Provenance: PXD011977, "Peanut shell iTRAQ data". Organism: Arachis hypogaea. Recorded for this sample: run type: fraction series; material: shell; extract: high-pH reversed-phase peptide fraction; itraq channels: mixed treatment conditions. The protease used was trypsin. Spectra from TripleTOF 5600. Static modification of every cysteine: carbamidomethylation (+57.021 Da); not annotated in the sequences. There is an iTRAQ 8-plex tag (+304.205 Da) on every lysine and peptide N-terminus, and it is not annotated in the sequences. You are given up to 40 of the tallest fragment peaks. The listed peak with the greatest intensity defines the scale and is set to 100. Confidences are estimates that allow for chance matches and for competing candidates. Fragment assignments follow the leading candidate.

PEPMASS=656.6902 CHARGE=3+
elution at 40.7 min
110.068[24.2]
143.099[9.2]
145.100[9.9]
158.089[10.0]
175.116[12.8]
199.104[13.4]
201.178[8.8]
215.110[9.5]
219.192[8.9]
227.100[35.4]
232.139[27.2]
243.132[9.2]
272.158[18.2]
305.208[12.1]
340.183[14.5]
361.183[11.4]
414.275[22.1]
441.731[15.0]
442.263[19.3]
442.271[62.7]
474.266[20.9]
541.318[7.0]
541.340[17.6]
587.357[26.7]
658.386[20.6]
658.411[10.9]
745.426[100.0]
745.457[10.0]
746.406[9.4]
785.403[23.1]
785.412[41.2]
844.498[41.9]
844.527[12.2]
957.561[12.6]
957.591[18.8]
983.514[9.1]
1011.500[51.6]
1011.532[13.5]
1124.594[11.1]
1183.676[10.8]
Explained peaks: y7 (745.426) | b1 (442.271) | b6 (1011.500) | y8 (844.498) | b4 (785.412) | y2 (232.139) | y5 (587.357) | a1 (414.275) | y4 (474.266) | y6 (658.386) | SAL internal (272.158) | b2 (541.340) | b5++ (441.731) | y1 (175.116) | y9 (957.561) | y3 (361.183) | b7 (1124.594) | y11 (1183.676) | y2-NH3 (215.110) | EL internal (243.132) | a6 (983.514)
Possible sequences: {"HVDEPELVSALLEGR": "99%"}
Modified residues: only the fixed ones
Explained intensity: 67%
Bonds covered: 13 of 14
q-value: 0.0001
Precursor neutral mass: 1967.049 Da